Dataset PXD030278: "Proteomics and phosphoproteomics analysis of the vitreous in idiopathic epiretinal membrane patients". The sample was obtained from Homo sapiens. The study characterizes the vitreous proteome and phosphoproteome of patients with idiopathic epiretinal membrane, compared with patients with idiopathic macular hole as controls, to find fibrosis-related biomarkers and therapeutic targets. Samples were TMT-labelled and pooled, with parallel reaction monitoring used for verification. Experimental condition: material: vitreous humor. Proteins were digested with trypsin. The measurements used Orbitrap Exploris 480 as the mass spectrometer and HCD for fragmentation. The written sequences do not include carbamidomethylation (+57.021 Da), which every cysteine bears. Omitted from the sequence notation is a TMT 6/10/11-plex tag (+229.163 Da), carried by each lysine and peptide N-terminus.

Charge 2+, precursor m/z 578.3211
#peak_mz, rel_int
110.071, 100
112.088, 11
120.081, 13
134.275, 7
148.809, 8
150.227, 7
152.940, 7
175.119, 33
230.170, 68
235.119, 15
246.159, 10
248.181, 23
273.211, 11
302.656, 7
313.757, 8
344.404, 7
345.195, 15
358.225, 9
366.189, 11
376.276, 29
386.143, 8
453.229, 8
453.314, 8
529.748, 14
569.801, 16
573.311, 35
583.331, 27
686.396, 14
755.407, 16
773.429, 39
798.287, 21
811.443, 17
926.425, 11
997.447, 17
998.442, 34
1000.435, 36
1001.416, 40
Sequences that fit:
* DLDLSHAR	0.99
Modifications: only the fixed ones | Formula: C46[13C]4H83N14[15N]O16 | Calculated monoisotopic mass: 1154.6247 Da | Error: +2.6 ppm | Backbone bonds with an ion: 6 of 7 | Source protein: Reelin (RELN, P78509) | Residues the ladder does not order: L2-D3
Assignments: 175.12: y1 +R, 246.16: y2 +A, 583.33: y5 +LSH, 811.44: y7 +LD, 345.20: b1 +D, 573.31: b3 +LD, 686.40: b4 +L, 773.43: b5 +S, 366.19: y3-NH3, 453.23: y4-NH3, 755.41: b5-H2O, 569.80: prec-NH3++, 110.07: imm H, 112.09: imm R-NH3, 230.17: tag ion